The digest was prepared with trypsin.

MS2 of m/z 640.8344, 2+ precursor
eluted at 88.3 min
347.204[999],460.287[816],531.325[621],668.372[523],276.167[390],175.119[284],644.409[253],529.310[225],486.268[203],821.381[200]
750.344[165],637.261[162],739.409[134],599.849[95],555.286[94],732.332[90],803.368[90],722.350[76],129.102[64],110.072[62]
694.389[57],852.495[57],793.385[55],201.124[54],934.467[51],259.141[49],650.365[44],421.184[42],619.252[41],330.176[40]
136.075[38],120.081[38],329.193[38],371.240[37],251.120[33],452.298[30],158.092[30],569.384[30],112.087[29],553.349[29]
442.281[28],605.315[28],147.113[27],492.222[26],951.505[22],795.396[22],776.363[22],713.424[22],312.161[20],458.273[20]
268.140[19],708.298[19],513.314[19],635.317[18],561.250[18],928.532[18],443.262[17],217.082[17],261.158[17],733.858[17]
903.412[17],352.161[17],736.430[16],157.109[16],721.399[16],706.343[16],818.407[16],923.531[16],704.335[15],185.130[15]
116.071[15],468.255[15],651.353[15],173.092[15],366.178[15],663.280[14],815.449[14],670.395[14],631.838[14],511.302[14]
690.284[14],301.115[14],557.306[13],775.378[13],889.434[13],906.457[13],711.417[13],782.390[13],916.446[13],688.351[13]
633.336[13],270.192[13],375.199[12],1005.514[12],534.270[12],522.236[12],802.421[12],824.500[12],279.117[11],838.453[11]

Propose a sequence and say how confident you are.
DTLRC[Trioxidation]LALATR
ID confidence: fairly confident

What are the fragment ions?
y1 175.119, y2 276.167, y3 347.204, y4 460.287, y5 531.325, y6 644.409, y7 795.396, y8 951.505, b2 217.082, b4 486.268, b5 637.261, b6 750.344, b7 821.381, b8 934.467, y1-H2O 157.109, y1-NH3 158.092, y2-NH3 259.141, y3-H2O 329.193, y3-NH3 330.176, y4-H2O 442.281, y4-NH3 443.262, y5-H2O 513.314, b4-H2O 468.255, b5-H2O 619.252, b6-H2O 732.332, b7-H2O 803.368, a4 458.273, a6 722.350, a7 793.385, internal AT 173.092, internal LA 185.130, internal LR 270.192, internal TLR 371.240, internal LRC[Trioxidation] 421.184, internal RC[Trioxidation]LA 492.222, internal TLRC[Trioxidation] 522.236, internal LRC[Trioxidation]L 534.270, imm R-NH3 112.087

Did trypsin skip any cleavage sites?
The sequence shows 1: after R4.